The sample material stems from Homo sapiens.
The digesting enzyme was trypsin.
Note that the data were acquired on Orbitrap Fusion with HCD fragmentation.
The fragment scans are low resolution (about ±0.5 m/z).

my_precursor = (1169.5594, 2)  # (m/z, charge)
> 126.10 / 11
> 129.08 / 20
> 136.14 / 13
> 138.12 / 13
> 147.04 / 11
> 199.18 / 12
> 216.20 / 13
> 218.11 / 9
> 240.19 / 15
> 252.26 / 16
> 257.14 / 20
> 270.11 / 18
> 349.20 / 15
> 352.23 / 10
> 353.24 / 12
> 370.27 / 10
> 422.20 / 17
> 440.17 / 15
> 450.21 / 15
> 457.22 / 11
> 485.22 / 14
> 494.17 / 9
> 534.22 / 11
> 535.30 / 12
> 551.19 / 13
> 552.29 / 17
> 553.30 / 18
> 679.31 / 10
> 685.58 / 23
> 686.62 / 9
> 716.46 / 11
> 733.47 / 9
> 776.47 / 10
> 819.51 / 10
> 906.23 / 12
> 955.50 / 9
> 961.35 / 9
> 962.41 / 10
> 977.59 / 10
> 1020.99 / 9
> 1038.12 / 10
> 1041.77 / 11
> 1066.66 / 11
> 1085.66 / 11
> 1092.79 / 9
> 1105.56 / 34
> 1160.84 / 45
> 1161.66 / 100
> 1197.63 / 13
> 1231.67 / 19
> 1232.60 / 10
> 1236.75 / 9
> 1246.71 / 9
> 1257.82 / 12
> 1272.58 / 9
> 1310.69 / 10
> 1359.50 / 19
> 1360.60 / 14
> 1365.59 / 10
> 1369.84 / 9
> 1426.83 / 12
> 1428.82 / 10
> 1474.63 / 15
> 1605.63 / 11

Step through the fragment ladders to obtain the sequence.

The precursor is at m/z 1169.5594, its charge is 2+, and its neutral mass is 2337.104 Da.

y fragments, read from the C-terminus, starting with one water and one proton (19.018):
y1 147.04: +128.02 = K/Q
y2 218.11: +71.07 = A
y3 349.20: +131.09 = M
y4 450.21: +101.01 = T
y5 551.19: +100.98 = T
y6 679.31: +128.12 = K/Q
y8 955.50: +276.19 = perhaps E + F, or E + M(+15.99), or L/I + Y (order unknown)
y10 1231.67: +276.17 = perhaps E + F, or E + M(+15.99), or L/I + Y (order unknown)
y11 1359.50: +127.83 = K/Q
y12 1474.63: +115.13 = D
y13 1605.63: +131.00 = M
Gap from the last y ion to MH+: 732.48 = an unresolved gap

Reading the b ions from the N-terminus, with a proton (1.007) as the start:
b2 257.14: +256.13 = tentatively K/Q + K/Q
b3 370.27: +113.13 = L/I
b4 457.22: +86.95 = S
b6 733.47: +276.25 = perhaps E + F, or E + M(+15.99), or L/I + Y (order unknown)

So far the sequence reads {256.13}LS{276.25}MD(K/Q){276.17}{276.19}(K/Q)TTMA(K/Q), with masses in place of the unread parts. L stands for leucine or isoleucine, which have the same mass.

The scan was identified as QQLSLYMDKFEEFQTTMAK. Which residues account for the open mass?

QQ weighs 256.117, for the gap of 256.13.
LY weighs 276.147, for the gap of 276.25.
FE weighs 276.111, for the gap of 276.17.
EF weighs 276.111, for the gap of 276.19.
Peptide mass: 2337.102 Da (calculated).

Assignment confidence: 99%
Fragment annotation: y1-H2O (129.08), immonium Y (136.14), y1 (147.04), y2 (218.11), b2-NH3 (240.19), b2 (257.14), y3 (349.20), b3-H2O (352.23), b3-NH3 (353.24), b3 (370.27), b4-NH3 (440.17), y4 (450.21), b4 (457.22), y5-NH3 (534.22), y5 (551.19), b5-H2O (552.29), b5-NH3 (553.30), y6 (679.31), b6-NH3 (716.46), b6 (733.47), y8 (955.50), b8-H2O (961.35), b8-NH3 (962.41), y17(2+) (1041.77), y18(2+) (1105.56), prec-H2O(2+) (1160.84), y10 (1231.67), y10 M+1 (1232.60), y11 (1359.50), y11 M+1 (1360.60), b11-H2O (1365.59), y12 (1474.63), y13 (1605.63)